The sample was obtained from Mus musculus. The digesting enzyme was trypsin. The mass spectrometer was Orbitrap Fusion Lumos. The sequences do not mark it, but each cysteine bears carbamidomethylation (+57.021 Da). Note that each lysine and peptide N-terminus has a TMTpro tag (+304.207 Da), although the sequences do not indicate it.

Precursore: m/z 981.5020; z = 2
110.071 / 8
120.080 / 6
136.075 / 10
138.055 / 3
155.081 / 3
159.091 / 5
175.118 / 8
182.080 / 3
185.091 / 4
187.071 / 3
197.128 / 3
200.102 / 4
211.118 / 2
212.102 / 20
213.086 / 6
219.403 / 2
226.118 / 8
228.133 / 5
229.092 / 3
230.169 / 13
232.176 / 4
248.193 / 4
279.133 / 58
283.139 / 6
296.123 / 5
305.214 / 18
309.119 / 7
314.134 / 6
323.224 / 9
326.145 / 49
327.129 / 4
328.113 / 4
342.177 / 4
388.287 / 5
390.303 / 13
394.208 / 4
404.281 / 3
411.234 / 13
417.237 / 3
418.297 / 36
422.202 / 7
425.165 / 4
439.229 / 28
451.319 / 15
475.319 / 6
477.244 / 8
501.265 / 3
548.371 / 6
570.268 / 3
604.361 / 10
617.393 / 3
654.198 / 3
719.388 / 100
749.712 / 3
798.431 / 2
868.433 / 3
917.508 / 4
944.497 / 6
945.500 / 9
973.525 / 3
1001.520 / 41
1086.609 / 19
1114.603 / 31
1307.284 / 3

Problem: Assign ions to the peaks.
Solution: y1 = 182.080 | y2 = 279.133 | b1 = 418.297 | b2 = 475.319 | b3 = 604.361 | b4 = 719.388 | b6 = 944.497 | b7 = 1001.520 | b8 = 1114.603 | b5-H2O = 798.431 | a1 = 390.303 | a7 = 973.525 | a8 = 1086.609 | internal-DP-CO = 185.091 | internal-GE = 187.071 | internal-PN = 212.102 | internal-DP = 213.086 | internal-PQ = 226.118 | internal-NL = 228.133 | internal-NN = 229.092 | internal-PQG = 283.139 | internal-PNN = 326.145 | internal-NNL = 342.177 | internal-IPNN = 439.229 | internal-PNNLM = 570.268 | imm. Y = 136.075 | whole tag = 305.214

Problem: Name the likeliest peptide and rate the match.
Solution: IGEDPQGIPNNLMPY (confidence 99%)

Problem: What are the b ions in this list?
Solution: b1, b2, b3, b4, b6, b7 and b8.

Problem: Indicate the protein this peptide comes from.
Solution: UDP-glucose 4-epimerase (Gale, Q8R059), residues 196 to 210.

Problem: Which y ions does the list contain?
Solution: y1 and y2.

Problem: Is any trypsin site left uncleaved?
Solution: No site was missed.